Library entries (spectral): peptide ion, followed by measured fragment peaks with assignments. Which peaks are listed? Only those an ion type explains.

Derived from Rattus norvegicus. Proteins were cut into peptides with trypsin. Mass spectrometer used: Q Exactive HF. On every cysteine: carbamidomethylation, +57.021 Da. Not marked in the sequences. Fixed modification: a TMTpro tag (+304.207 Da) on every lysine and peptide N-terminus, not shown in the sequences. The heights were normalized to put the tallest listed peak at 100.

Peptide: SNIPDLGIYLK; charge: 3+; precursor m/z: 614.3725
136.076 -> I=58 [imm. Y]
213.087 -> I=24 [int PD]
228.134 -> I=5 [int NI]
229.118 -> I=5 [int DL]
305.214 -> I=12 [whole tag]
326.171 -> I=9 [int IPD]
383.192 -> I=14 [int PDLG]
451.320 -> I=80 [y1]
506.289 -> I=35 [b2]
564.404 -> I=53 [y2]
591.378 -> I=24 [a3]
619.374 -> I=100 [b3]
727.467 -> I=59 [y3]
831.453 -> I=60 [b5]
897.573 -> I=9 [y5]
944.536 -> I=14 [b6]
1001.558 -> I=85 [b7]
1114.643 -> I=10 [b8]
Confidence in the match: 99%

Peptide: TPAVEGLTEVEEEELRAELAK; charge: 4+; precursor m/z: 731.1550
305.215 -> I=48 [whole tag]
406.262 -> I=54 [b1]
451.320 -> I=100 [y1]
475.320 -> I=12 [a2]
522.357 -> I=28 [y2]
574.352 -> I=95 [b3]
673.421 -> I=82 [b4]
802.464 -> I=49 [b5]
859.484 -> I=73 [b6]
1283.710 -> I=16 [b10-18]
1362.795 -> I=13 [y9]
1491.833 -> I=27 [y10]
1620.876 -> I=51 [y11]
1719.953 -> I=68 [y12]
1848.986 -> I=25 [y13]
1950.035 -> I=35 [y14]
Confidence in the match: 99%